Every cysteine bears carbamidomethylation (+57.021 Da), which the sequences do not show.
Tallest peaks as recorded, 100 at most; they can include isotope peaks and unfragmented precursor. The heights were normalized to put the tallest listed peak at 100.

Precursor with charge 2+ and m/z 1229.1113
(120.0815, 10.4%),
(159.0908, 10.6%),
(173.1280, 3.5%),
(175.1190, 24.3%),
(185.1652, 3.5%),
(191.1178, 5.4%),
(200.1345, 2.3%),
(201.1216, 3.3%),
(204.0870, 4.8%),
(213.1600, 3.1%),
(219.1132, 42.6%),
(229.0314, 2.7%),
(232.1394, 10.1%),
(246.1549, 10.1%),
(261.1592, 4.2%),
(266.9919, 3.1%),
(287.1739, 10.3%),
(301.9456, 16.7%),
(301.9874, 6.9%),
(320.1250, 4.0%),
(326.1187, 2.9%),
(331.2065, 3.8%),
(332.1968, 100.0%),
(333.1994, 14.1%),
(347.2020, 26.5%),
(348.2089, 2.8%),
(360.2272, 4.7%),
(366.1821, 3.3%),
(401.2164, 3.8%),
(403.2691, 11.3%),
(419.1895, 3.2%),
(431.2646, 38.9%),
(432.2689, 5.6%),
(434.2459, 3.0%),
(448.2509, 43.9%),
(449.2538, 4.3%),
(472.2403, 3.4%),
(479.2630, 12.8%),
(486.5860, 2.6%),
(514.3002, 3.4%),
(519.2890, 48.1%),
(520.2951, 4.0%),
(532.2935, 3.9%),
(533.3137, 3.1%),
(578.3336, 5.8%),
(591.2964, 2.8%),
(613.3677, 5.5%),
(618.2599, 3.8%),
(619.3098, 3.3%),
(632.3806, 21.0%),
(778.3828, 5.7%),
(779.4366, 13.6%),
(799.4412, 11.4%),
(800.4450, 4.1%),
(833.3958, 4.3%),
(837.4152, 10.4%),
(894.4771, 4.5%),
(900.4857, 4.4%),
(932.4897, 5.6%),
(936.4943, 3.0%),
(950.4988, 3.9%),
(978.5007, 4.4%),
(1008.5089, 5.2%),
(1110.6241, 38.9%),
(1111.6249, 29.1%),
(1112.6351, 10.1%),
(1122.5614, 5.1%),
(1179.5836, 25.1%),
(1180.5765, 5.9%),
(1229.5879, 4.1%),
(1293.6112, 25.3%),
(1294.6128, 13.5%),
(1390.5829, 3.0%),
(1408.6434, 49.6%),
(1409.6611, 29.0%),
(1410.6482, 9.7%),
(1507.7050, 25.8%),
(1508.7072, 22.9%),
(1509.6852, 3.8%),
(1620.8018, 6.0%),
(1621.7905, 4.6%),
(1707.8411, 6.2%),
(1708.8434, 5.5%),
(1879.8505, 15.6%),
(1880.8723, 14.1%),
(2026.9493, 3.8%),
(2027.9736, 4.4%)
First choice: AFLVFGDSLVDNGNNDFLATTAR
ID confidence: very high, 99%
Other contenders: none in contention
PTMs: none
Explained intensity: 67%
Bond coverage: 20 of 22
Annotated peaks: y1 = 175.1190 | y2 = 246.1549 | y3 = 347.2020 | y4 = 448.2509 | y5 = 519.2890 | y6 = 632.3806 | y7 = 779.4366 | y8 = 894.4771 | y9 = 1008.5089 | y10 = 1122.5614 | y11 = 1179.5836 | y12 = 1293.6112 | y13 = 1408.6434 | y14 = 1507.7050 | y15 = 1620.8018 | y16 = 1707.8411 | y19 = 2026.9493 | b2 = 219.1132 | b3 = 332.1968 | b4 = 431.2646 | b5 = 578.3336 | b8 = 837.4152 | b9 = 950.4988 | b9-H2O = 932.4897 | a2 = 191.1178 | a4 = 403.2691 | int. SL-CO = 173.1280 | int. LV-CO = 185.1652 | int. SL = 201.1216 | int. LV = 213.1600 | int. FL = 261.1592 | int. FGD = 320.1250 | int. FLV = 360.2272 | int. VFGD = 419.1895 | Imm-F = 120.0815 | b3 M+1 = 333.1994 | y3 M+1 = 348.2089 | b4 M+1 = 432.2689 | y4 M+1 = 449.2538 | y5 M+1 = 520.2951 | y11 M+1 = 1180.5765 | y12 M+1 = 1294.6128 | y14 M+1 = 1508.7072 | y16 M+1 = 1708.8434

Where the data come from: Sample origin: Arabidopsis thaliana. Sample conditions: strain: Columbia-0; genotype: wild type. The peptides result from digestion with trypsin. Fragmentation was carried out by HCD, with Q Exactive HF as the instrument.